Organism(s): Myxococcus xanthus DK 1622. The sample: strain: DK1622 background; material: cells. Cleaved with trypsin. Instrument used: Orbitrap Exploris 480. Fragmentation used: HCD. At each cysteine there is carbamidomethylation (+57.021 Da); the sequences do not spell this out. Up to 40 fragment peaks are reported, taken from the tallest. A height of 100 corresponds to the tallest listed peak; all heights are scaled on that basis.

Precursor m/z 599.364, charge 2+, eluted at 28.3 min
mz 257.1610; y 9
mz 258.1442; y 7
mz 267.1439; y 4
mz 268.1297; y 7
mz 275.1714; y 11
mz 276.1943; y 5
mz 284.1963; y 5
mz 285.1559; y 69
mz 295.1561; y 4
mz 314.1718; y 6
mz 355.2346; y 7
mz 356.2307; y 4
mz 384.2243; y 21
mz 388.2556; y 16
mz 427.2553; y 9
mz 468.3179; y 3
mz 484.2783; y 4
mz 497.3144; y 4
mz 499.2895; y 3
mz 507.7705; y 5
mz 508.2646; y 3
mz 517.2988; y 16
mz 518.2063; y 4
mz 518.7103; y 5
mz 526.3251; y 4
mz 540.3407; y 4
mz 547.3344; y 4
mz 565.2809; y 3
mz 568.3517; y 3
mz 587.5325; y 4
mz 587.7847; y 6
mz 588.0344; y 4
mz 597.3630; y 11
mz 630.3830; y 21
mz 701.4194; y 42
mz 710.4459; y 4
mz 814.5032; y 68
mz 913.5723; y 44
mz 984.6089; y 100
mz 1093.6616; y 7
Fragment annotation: 984.6089 (y9); 285.1559 (b3); 814.5032 (y7); 913.5723 (y8); 701.4194 (y6); 384.2243 (b4); 630.3830 (y5); 388.2556 (y3); 517.2988 (y4); 275.1714 (y2); 427.2553 (internal LAIE); 257.1610 (a3); 355.2346 (internal AVLA); 258.1442 (y2-NH3); 268.1297 (b3-NH3); 314.1718 (internal AIE); 284.1963 (internal AVL); 267.1439 (b3-H2O); 356.2307 (a4); 484.2783 (internal IEIQ); 499.2895 (y4-H2O)
First choice: NVAVLAIEIQK (confidence 99%)
Formula: C54H96N14O16
Calculated mass: 1196.7129 Da
Organism: Myxococcus xanthus
Observed mass: 1196.713 Da